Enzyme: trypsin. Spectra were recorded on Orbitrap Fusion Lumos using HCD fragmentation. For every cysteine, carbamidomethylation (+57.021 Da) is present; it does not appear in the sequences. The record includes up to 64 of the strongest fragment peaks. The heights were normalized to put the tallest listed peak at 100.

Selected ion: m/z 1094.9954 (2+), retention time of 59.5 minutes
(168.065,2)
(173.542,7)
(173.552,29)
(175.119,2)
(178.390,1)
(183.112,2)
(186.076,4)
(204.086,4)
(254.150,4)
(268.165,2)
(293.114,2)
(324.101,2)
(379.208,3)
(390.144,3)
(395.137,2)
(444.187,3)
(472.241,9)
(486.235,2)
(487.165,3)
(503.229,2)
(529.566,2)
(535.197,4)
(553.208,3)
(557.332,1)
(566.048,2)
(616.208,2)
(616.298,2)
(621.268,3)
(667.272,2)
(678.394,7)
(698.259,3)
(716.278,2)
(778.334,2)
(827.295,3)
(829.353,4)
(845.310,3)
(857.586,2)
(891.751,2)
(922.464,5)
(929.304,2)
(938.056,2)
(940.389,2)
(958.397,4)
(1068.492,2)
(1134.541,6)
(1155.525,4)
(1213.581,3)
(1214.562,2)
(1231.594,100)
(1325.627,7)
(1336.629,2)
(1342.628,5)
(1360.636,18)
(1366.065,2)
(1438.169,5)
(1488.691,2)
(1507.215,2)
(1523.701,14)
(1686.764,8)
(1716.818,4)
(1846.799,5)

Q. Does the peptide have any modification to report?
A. Negative.

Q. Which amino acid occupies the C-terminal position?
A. The residue is arginine (R).

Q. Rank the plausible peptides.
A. LSAACYYEPPDEDSVLGFR
Confidence: 99%
Alternatives: none found

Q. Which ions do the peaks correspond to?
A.
175.119 y1
183.112 b2-18
254.150 b3-18
293.114 int(YE)
324.101 int(CY)
379.208 y3
390.144 int(SAAC)
395.137 int(ACY)
487.165 int(CYY)
503.229 b5
616.208 int(CYYE)
616.298 y11(2+)
678.394 y6
829.353 b7
922.464 y8
940.389 b8-18
958.397 b8
1134.541 y10
1213.581 y11-18
1214.562 y11-17
1231.594 y11
1342.628 y12-18
1360.636 y12
1523.701 y13
1686.764 y14
1846.799 y15

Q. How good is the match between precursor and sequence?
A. We calculate m/z 1094.9964, so the error is -0.9 ppm.

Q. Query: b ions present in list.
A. b5, b7 and b8.